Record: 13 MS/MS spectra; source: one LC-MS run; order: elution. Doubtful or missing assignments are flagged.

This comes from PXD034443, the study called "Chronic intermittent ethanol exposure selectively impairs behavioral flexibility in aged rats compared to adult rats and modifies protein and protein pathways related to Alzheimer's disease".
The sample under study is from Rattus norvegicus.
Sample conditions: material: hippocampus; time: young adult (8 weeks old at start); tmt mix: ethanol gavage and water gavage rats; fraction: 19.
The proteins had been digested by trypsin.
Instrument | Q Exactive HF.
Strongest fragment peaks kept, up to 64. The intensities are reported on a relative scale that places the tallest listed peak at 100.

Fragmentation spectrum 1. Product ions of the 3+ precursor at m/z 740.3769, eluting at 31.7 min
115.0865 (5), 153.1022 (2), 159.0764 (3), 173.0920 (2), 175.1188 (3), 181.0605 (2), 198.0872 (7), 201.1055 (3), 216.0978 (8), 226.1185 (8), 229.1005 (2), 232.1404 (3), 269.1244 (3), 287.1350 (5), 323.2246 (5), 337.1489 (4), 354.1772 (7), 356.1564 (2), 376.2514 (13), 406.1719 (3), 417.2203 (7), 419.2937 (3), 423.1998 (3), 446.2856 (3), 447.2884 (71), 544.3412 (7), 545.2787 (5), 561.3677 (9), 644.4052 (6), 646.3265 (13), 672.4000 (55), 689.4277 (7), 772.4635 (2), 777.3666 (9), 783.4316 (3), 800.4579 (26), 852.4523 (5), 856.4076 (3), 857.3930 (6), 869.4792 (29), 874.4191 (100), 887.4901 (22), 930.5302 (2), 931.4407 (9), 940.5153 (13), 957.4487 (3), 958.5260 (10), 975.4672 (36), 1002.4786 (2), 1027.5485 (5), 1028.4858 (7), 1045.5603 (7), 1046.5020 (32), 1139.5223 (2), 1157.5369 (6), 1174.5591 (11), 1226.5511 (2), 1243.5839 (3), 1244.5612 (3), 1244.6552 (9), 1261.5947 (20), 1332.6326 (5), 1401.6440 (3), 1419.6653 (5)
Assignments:
  159.0764 SA internal
  173.0920 AT internal
  175.1188 y1
  198.0872 QS-H2O internal
  201.1055 PM-CO internal
  216.0978 QS internal
  226.1185 PQ internal
  229.1005 PM internal
  232.1404 y2
  269.1244 QSA-H2O internal
  287.1350 QSA internal
  354.1772 PQQ internal
  376.2514 b1
  417.2203 y4
  419.2937 a2
  447.2884 b2
  544.3412 b3
  545.2787 y5
  644.4052 a4
  646.3265 y6
  672.4000 b4
  772.4635 a5
  777.3666 y7
  783.4316 b5-NH3
  800.4579 b5
  856.4076 y8-H2O
  857.3930 y8-NH3
  869.4792 b6-H2O
  874.4191 y8
  887.4901 b6
  930.5302 a7
  940.5153 b7-H2O
  957.4487 y9-H2O
  958.5260 b7
  975.4672 y9
  1027.5485 b8-H2O
  1028.4858 y10-H2O
  1045.5603 b8
  1046.5020 y10
  1157.5369 y11-NH3
  1174.5591 y11
  1243.5839 y12-H2O
  1244.5612 y12-NH3
  1244.6552 b10
  1261.5947 y12
  1332.6326 y13
  1401.6440 y14-H2O
  1419.6653 y14
Plausible peptides:
1. (+304.21)-AAPQQSASQATPMTQGQGR: very high, 99%

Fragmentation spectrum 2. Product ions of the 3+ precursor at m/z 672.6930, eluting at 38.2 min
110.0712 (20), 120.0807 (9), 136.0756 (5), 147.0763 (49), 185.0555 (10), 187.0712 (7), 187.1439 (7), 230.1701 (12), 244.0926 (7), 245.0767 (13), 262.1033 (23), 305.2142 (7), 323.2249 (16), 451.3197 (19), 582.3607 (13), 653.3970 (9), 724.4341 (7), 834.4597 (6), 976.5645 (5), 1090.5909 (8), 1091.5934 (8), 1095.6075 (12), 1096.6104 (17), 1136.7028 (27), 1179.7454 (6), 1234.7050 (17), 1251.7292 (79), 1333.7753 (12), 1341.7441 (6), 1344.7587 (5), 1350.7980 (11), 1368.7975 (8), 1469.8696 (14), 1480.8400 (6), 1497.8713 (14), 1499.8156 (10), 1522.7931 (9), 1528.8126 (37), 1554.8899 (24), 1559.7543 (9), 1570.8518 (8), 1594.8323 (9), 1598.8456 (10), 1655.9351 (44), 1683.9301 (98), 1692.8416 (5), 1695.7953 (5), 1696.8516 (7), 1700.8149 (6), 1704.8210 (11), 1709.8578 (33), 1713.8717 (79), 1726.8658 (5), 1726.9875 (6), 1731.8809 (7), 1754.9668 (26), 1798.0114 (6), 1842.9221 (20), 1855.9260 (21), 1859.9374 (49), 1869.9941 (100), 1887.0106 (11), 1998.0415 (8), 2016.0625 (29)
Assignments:
  120.0807 imm F
  147.0763 y1
  187.0712 GE internal
  244.0926 y2-H2O
  245.0767 y2-NH3
  262.1033 y2
  305.2142 whole tag
  1136.7028 b4
  1234.7050 b5-NH3
  1251.7292 b5
  1333.7753 b6-NH3
  1350.7980 b6
  1469.8696 a7
  1480.8400 b7-NH3
  1497.8713 b7
  1554.8899 b8
  1655.9351 a9
  1683.9301 b9
  1754.9668 b10
  1869.9941 b11
  2016.0625 parent
Plausible peptides:
1. (+304.21)-R(+0.98)K(+304.21)QNDVFGEADQ: moderate, 80%
2. (+304.21)-RK(+304.21)QN(+0.98)DVFGEADQ: very low, 15%
The site of the modification is ambiguous.

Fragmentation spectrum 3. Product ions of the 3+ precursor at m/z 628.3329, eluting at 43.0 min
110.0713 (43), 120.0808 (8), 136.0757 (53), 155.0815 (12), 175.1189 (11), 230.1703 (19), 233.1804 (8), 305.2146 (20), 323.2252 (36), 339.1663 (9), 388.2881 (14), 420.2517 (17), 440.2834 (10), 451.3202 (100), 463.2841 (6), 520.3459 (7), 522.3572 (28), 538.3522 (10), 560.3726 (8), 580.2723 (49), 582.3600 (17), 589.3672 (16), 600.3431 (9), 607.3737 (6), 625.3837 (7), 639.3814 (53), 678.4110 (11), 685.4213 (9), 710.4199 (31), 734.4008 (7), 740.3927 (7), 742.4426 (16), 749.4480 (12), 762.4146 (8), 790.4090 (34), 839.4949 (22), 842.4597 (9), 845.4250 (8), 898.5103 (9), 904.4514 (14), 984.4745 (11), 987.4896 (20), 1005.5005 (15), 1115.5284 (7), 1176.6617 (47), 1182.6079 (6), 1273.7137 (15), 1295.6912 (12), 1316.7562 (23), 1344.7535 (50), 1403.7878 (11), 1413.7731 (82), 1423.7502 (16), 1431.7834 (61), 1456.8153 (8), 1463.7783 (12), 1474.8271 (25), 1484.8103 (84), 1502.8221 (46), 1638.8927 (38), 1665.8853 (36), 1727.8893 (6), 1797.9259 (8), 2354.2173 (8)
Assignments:
  305.2146 whole tag
  451.3202 y1
  520.3459 y2-H2O
  538.3522 y2
  580.2723 b2
  589.3672 y3-H2O
  607.3737 y3
  678.4110 y4
  749.4480 y5
  762.4146 a4
  790.4090 b4
  904.4514 b5
  987.4896 b6-H2O
  1005.5005 b6
Plausible peptides:
1. (+304.21)-DC(+57.02)PLNTEAAS(-18.01)SK(+304.21): moderate, 70%
2. (+304.21)-DC(+57.02)PLNTEAASS(-18.01)K(+304.21): very low, 10%
The site of the modification is ambiguous.

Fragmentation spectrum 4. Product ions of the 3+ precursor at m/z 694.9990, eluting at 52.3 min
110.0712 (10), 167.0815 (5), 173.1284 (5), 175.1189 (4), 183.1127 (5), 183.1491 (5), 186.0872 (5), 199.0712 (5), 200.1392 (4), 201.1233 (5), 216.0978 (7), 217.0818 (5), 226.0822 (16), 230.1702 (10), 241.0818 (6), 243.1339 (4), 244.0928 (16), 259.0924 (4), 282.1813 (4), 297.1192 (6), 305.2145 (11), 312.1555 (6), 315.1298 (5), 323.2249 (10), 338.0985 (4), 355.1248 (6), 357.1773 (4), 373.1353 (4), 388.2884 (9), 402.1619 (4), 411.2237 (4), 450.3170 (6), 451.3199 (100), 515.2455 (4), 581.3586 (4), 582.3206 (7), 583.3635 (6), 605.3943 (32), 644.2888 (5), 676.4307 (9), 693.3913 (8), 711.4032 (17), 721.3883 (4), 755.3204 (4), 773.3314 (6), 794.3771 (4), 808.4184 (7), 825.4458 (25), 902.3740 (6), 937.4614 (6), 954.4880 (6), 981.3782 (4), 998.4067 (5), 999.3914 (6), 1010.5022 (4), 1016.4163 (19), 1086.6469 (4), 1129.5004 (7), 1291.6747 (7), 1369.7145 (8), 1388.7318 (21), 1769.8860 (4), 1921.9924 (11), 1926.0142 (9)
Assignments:
  173.1284 a2
  183.1127 b2-H2O
  186.0872 GQ internal
  199.0712 SE-H2O internal
  201.1233 b2
  216.0978 EN-CO internal
  217.0818 SE internal
  226.0822 EN-H2O internal
  241.0818 EE-H2O internal
  243.1339 LE internal
  244.0928 EN internal
  259.0924 EE internal
  297.1192 EGQ-H2O internal
  305.2145 whole tag
  312.1555 b3-H2O
  315.1298 EGQ internal
  355.1248 EEN-H2O internal
  357.1773 ENL internal
  373.1353 EEN internal
  402.1619 SEGQ internal
  451.3199 y1
  515.2455 b5
  644.2888 b6
  693.3913 y3-H2O
  711.4032 y3
  755.3204 b7-H2O
  773.3314 b7
  808.4184 y4-NH3
  825.4458 y4
  902.3740 b8
  937.4614 y5-NH3
  954.4880 y5
  998.4067 b9-H2O
  999.3914 b9-NH3
  1016.4163 b9
  1129.5004 b10
Plausible peptides:
1. LSEGQEEENLENEMK(+304.21): very high, 99%

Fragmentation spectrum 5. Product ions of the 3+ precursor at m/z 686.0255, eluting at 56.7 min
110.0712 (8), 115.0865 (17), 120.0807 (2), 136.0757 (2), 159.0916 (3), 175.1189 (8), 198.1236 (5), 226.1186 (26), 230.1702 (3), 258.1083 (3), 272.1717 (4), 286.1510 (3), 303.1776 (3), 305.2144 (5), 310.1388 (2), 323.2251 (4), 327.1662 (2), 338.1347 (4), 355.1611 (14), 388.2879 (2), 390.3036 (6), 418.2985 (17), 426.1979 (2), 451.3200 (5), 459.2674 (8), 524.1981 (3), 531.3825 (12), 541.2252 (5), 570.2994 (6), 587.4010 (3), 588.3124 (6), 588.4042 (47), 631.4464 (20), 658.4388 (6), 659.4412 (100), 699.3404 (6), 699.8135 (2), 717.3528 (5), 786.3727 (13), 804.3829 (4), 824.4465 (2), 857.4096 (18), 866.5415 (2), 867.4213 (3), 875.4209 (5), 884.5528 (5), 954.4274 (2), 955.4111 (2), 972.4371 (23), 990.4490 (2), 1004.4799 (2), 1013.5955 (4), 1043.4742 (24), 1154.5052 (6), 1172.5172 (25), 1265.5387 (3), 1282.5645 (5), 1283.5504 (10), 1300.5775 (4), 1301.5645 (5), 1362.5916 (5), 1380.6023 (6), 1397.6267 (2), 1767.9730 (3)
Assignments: -
Plausible peptides: no confident match

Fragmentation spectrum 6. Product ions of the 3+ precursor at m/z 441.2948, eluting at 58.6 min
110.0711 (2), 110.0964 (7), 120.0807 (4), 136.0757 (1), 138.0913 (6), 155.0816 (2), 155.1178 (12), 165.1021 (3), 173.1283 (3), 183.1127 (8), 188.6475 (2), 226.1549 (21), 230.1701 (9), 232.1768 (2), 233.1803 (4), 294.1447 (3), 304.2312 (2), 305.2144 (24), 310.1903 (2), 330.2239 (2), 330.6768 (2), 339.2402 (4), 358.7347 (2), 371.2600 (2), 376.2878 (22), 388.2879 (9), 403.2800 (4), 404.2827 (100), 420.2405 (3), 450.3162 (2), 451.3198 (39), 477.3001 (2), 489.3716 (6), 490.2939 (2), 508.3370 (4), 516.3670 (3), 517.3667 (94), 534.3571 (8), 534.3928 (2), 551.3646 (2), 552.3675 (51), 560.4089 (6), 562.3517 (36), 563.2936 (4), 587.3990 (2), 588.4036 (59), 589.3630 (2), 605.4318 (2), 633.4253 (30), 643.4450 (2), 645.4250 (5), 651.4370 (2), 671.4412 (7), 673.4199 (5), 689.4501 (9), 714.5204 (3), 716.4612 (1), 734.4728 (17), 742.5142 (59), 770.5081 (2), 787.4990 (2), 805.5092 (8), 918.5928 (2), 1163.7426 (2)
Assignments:
  155.0816 AT(-18.01) internal
  155.1178 T(-18.01)V-CO internal
  165.1021 T(-18.01)V-H2O internal
  183.1127 T(-18.01)V internal
  305.2144 whole tag
  358.7347 y4-H2O 2+
  376.2878 a1
  404.2827 b1
  451.3198 y1
  489.3716 a2
  517.3667 b2
  534.3571 y2-H2O
  552.3675 y2
  560.4089 a3
  588.4036 b3
  633.4253 y3-H2O
  643.4450 a4
  651.4370 y3
  671.4412 b4
  716.4612 y4-H2O
  734.4728 y4
  742.5142 a5
  770.5081 b5
  787.4990 y5-H2O
  805.5092 y5
  918.5928 y6
Plausible peptides:
1. (+304.21)-VLAT(-18.01)VTK(+304.21): moderate, 70%

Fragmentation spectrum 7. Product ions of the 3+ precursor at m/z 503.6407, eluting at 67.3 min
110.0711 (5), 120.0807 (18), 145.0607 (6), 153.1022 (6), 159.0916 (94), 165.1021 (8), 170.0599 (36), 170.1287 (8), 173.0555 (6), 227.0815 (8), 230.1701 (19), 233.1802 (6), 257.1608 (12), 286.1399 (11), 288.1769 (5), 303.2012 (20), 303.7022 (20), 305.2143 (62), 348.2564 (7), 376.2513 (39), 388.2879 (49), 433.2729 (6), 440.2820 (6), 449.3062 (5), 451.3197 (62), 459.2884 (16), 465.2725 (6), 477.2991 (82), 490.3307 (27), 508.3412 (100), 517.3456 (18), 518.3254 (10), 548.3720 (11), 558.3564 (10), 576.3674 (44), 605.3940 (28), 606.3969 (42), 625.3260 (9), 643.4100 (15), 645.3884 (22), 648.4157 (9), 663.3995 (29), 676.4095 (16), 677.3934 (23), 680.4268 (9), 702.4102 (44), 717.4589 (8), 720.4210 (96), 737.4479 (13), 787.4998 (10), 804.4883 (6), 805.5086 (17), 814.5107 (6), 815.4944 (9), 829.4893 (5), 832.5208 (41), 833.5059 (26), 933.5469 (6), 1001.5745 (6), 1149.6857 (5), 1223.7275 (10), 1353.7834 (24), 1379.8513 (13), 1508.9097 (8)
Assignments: -
Plausible peptides: no reliable match

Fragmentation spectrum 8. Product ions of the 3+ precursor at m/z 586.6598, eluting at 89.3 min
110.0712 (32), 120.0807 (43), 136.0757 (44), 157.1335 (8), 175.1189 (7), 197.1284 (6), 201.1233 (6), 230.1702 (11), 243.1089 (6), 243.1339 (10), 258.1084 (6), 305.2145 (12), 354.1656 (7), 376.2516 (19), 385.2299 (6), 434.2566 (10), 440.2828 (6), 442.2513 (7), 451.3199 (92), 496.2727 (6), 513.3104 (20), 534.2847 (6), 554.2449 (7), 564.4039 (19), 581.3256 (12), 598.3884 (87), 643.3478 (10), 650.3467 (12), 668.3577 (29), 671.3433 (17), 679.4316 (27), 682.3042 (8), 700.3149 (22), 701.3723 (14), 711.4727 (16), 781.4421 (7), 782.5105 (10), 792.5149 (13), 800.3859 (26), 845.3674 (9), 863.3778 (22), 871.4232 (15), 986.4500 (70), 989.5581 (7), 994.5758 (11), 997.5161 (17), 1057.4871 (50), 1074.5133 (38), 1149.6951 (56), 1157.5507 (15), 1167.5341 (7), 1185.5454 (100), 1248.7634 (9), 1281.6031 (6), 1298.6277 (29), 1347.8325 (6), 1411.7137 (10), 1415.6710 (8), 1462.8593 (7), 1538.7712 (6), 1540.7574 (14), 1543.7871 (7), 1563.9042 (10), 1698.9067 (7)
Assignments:
  120.0807 imm F
  136.0757 imm Y
  258.1084 b2
  305.2145 whole tag
  354.1656 b3-NH3
  451.3199 y1
  554.2449 b5-NH3
  598.3884 y2
  682.3042 b6-H2O
  700.3149 b6
  711.4727 y3
  782.5105 y4
  845.3674 b7-H2O
  863.3778 b7
Plausible peptides:
1. QELEAEYLAIFK(+304.21): very high, 99%

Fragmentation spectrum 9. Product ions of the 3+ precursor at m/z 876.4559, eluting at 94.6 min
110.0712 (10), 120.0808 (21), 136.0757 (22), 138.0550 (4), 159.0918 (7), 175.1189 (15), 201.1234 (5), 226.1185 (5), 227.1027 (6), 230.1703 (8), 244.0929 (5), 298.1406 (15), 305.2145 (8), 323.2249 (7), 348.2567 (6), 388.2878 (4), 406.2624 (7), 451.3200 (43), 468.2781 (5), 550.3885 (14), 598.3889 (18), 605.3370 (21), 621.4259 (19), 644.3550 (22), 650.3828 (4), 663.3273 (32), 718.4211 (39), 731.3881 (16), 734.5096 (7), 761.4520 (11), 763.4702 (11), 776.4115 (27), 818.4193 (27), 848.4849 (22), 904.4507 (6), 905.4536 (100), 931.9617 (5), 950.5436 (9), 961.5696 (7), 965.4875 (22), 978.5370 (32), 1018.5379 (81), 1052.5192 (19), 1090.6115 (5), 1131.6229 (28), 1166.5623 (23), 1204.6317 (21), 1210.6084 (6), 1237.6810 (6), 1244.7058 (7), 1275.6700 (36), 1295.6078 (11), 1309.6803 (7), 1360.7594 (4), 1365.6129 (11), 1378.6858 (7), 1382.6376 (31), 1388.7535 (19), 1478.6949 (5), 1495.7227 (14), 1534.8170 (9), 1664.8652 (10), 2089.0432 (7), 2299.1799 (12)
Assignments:
  120.0808 imm F
  175.1189 y1
  201.1234 LS internal
  226.1185 PQ internal
  244.0929 EN internal
  305.2145 whole tag
  644.3550 y5
  663.3273 b3
  731.3881 y6
  776.4115 b4
  818.4193 y7
  905.4536 b5
  965.4875 y8
  1018.5379 b6
  1052.5192 y9
  1131.6229 b7
  1166.5623 y10
  1244.7058 b8
  1295.6078 y11
  1365.6129 y12-NH3
  1382.6376 y12
  1478.6949 y13-NH3
  1495.7227 y13
Plausible peptides:
1. (+304.21)-NEDIELILSENSFSSPQMLR picked at isotope +1: high, 90%

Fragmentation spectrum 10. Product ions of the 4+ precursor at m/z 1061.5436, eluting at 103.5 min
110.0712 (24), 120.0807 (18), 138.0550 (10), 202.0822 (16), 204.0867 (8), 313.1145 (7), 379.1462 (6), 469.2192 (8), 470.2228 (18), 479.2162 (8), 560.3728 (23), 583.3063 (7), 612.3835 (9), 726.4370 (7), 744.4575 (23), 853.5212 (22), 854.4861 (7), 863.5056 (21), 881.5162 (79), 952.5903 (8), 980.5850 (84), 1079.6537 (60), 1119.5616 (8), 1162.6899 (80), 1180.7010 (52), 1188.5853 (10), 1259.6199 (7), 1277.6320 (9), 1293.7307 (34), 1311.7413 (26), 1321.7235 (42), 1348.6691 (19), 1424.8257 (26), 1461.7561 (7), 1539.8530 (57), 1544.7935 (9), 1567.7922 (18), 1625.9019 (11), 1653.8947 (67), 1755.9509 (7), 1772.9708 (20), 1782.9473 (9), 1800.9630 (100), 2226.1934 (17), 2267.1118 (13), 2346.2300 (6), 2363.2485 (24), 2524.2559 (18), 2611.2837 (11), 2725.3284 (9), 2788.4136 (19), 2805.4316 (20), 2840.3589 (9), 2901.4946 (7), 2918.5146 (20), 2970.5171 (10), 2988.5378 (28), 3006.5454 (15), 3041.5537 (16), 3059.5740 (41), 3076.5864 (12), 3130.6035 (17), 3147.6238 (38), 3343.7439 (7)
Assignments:
  110.0712 imm H
  120.0807 imm F
  202.0822 NS internal
  560.3728 b3
  744.4575 b5
  853.5212 a6
  863.5056 b6-H2O
  881.5162 b6
  952.5903 a7
  980.5850 b7
  1079.6537 b8
  1162.6899 b9-H2O
  1180.7010 b9
  1293.7307 b10-H2O
  1311.7413 b10
  1424.8257 b11
  1539.8530 b12
  1625.9019 a13
  1653.8947 b13
  1772.9708 a14
  1782.9473 b14-H2O
  1800.9630 b14
  2226.1934 b18
  2346.2300 b19-NH3
  2363.2485 b19
  2788.4136 b23-H2O
  2901.4946 b24-H2O
  2988.5378 b25-H2O
  3006.5454 b25
  3059.5740 b26-H2O
  3130.6035 b27-H2O
Plausible peptides:
1. (+304.21)-AALPSHVVTMLDNFPTNLHPMSQLSAAITALNSESNF: high, 90%

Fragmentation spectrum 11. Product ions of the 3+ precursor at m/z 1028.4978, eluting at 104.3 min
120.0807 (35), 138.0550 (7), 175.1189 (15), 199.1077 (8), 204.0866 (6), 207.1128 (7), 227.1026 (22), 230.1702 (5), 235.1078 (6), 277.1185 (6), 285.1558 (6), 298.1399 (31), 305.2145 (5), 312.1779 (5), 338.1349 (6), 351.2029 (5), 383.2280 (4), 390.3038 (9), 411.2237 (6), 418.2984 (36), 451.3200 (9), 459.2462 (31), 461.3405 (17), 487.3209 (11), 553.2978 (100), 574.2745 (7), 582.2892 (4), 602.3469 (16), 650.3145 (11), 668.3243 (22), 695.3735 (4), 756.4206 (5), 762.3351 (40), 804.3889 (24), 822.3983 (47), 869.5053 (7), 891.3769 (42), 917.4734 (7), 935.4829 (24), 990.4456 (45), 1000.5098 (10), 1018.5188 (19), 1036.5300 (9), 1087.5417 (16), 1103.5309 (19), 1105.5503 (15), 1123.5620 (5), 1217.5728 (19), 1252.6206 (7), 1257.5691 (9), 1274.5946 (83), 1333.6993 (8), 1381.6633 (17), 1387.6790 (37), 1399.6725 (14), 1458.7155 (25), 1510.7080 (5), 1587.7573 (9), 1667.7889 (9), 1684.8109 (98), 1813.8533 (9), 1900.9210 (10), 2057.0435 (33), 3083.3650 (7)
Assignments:
  120.0807 imm F
  175.1189 y1
  199.1077 EP-CO internal
  227.1026 EP internal
  277.1185 FE internal
  285.1558 LGN internal
  298.1399 PEA internal
  305.2145 whole tag
  312.1779 y2
  390.3038 a1
  411.2237 PEAL internal
  418.2984 b1
  459.2462 y3
  574.2745 y4
  582.2892 PEALGN internal
  762.3351 y6
  891.3769 y7
  990.4456 y8
  1103.5309 y9
  1105.5503 b8-H2O
  1123.5620 b8
  1217.5728 y10
  1252.6206 b9-H2O
  1257.5691 y11-NH3
  1274.5946 y11
  1381.6633 b10-H2O
  1387.6790 y12
  1399.6725 b10
  1458.7155 y13
  1587.7573 y14
  1667.7889 y15-NH3
  1684.8109 y15
  1813.8533 y16
Plausible peptides:
1. (+304.21)-IC(+47.98)DPGLTAFEPEALGNLVEGMDFHR: moderate, 80%

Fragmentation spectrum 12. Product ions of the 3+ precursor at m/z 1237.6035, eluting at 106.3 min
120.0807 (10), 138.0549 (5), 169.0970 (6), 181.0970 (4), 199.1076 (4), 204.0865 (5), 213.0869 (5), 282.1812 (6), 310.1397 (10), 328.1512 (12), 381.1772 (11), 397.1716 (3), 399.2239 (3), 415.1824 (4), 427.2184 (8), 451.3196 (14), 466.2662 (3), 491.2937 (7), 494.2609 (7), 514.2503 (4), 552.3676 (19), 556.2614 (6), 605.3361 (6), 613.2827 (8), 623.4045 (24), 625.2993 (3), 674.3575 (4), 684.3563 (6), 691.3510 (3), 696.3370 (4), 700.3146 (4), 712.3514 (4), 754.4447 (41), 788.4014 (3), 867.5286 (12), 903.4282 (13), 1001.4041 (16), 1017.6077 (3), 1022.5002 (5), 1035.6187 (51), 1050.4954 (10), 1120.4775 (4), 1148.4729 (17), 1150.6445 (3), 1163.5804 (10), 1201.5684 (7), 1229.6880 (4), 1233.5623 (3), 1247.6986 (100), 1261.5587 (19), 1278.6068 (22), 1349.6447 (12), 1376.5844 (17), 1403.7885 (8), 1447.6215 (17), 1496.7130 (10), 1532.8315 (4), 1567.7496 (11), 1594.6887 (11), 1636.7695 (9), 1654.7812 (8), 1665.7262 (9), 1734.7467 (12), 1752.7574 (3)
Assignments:
  120.0807 imm F
  169.0970 PA internal
  181.0970 PT-H2O internal
  199.1076 PT internal
  213.0869 PD internal
  282.1812 PAI internal
  310.1397 PDP internal
  328.1512 PTE internal
  381.1772 PDPA internal
  415.1824 SPTE internal
  427.2184 PTEV internal
  451.3196 y1
  491.2937 b1
  494.2609 PDPAI internal
  552.3676 y2
  556.2614 PTEVE internal
  605.3361 b2
  613.2827 PTEVEG internal
  623.4045 y3
  625.2993 PDPAIM internal
  674.3575 b3-H3PO4
  754.4447 y4
  788.4014 b4-H3PO4
  867.5286 y5
  903.4282 b5-H3PO4
  1001.4041 b5
  1017.6077 y7-H2O
  1035.6187 y7
  1050.4954 b6-H3PO4
  1120.4775 a6
  1148.4729 b6
  1150.6445 y8
  1163.5804 b7-H3PO4
  1229.6880 y9-H2O
  1233.5623 a7
  1247.6986 y9
  1261.5587 b7
  1278.6068 b8-H3PO4
  1349.6447 b9-H3PO4
  1376.5844 b8
  1403.7885 y11
  1447.6215 b9
  1496.7130 b10-H3PO4
  1532.8315 y12
  1567.7496 b11-H3PO4
  1594.6887 b10
  1654.7812 b12-H3PO4
  1665.7262 b11
  1734.7467 b12-H2O
  1752.7574 b12
Plausible peptides:
1. (+304.21)-WNS(+79.97)NDFIDAFASPTEVEGVPDPAIMATK(+304.21): very high, 98%

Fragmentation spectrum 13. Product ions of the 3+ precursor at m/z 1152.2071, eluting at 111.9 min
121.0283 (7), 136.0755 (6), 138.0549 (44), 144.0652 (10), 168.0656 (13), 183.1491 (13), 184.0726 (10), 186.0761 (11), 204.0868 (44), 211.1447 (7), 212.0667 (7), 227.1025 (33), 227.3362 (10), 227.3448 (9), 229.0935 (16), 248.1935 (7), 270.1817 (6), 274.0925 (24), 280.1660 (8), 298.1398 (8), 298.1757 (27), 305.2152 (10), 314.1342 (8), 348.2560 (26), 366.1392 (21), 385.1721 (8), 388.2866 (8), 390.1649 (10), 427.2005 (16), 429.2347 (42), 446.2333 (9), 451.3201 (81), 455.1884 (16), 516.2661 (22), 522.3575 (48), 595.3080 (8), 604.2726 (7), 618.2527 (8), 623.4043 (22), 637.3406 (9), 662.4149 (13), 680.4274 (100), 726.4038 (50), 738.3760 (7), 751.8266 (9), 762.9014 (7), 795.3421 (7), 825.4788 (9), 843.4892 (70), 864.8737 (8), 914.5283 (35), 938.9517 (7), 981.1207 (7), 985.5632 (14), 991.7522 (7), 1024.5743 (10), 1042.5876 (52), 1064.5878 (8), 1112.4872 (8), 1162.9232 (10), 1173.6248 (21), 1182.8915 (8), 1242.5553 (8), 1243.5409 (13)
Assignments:
  136.0755 imm Y
  212.0667 b2-NH3
  227.1025 PE internal
  229.0935 b2
  305.2152 whole tag
  390.1649 PEY internal
  451.3201 y1
  455.1884 b4
  522.3575 y2
  618.2527 b5
  623.4043 y3
  662.4149 y4-H2O
  680.4274 y4
  825.4788 y5-H2O
  843.4892 y5
  914.5283 y6
  985.5632 y7
  1024.5743 y8-H2O
  1042.5876 y8
  1173.6248 y9
Plausible peptides:
1. NNPEYSSFFGVMGASSAMVFSAMGAAYGTAK(+304.21): high, 90%